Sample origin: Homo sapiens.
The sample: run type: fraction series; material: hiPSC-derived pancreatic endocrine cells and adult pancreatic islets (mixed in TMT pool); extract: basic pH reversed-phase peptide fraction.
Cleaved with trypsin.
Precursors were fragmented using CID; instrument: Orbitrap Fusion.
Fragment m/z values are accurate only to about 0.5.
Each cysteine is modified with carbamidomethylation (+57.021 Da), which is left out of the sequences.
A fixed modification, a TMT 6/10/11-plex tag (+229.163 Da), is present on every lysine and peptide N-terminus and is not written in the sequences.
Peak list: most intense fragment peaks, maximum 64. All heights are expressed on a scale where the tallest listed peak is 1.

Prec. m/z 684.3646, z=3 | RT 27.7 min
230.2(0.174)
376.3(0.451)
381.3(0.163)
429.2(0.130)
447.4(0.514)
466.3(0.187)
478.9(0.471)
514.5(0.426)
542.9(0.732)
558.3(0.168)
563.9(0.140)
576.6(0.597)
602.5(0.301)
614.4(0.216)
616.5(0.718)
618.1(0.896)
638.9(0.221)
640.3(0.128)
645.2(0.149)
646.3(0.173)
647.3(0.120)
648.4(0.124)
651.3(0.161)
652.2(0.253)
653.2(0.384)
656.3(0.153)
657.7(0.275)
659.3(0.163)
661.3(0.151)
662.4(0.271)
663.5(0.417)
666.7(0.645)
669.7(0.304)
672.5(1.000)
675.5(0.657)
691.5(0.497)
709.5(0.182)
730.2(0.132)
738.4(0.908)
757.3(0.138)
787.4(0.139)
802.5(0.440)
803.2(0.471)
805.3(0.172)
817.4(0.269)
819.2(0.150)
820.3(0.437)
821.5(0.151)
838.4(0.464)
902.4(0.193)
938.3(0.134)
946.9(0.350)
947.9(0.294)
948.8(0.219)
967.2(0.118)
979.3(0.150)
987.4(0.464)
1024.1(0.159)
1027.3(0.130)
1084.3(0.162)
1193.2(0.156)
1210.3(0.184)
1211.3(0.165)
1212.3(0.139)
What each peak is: 376.3 (y1 +K), 447.4 (y2 +A), 576.6 (y3 +E), 691.5 (y4 +D), 820.3 (y5 +E), 663.5 (y10^2+), 478.9 (b7^2+), 514.5 (b8^2+ +A), 542.9 (b9^2+ +G), 616.5 (b10^2+ +F), 738.4 (b12^2+ +ED), 803.2 (b13^2+ +E), 838.4 (b14^2+ +A), 709.5 (b5-NH3), 558.3 (b3 or y3-H2O)
Possible identities:
1) RATPATEAGFEDEAK (prob. 0.99)
Mods: only the fixed ones
Monoisotopic mass: 2050.0737 Da
Precursor error: -0.8 ppm
Explained intensity: 38%
Bond coverage: 9 of 14
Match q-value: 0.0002
Source protein: Sterol regulatory element-binding protein 2 (SREBF2, Q12772)
Species: Homo sapiens
Residues whose order the peaks leave open: R1-A5, T6-E7